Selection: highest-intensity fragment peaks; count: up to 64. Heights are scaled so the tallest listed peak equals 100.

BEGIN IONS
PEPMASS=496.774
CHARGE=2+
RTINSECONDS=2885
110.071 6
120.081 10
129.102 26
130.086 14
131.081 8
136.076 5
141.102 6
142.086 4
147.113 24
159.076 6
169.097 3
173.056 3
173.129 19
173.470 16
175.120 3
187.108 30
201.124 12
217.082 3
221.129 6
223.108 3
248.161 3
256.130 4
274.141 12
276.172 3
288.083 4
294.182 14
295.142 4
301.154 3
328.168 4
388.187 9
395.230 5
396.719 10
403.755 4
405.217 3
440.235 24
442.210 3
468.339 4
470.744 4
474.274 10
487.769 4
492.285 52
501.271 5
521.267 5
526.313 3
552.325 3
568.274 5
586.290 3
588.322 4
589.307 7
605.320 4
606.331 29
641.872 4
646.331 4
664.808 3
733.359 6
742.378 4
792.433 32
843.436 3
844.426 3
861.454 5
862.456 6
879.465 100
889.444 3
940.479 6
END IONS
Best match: ISK[+58.0055]NPTFK 0.75
Observed mass: 991.533 Da
Peaks accounted for: 879.465 (y7) | 492.285 (y4) | 792.433 (y6) | 606.331 (y5) | 129.102 (y1-H2O) | 147.113 (y1) | 440.235 (y7++) | 173.129 (a2) | 294.182 (y2) | 130.086 (y1-NH3) | 274.141 (internal SK[+58.0055]) | 201.124 (b2) | 474.274 (y4-H2O) | 120.081 (imm(F)) | 396.719 (y6++) | 388.187 (internal SK[+58.0055]N) | 589.307 (y5-NH3) | 395.230 (y3) | 861.454 (y7-H2O) | 501.271 (b4) | 487.769 (p-H2O++) | 256.130 (internal SK[+58.0055]-H2O) | 588.322 (y5-H2O) | 301.154 (internal K[+58.0055]N) | 276.172 (y2-H2O)

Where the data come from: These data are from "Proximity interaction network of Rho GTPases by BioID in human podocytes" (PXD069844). Source organism: Homo sapiens. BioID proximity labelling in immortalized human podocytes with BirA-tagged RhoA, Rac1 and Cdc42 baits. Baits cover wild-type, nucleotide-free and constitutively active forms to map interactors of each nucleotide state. Recorded for this sample: material: immortalized podocytes, streptavidin pulldown; treatment: BioID bait Rac1; genotype: wild type. The protease used was trypsin. MS used: Orbitrap Fusion.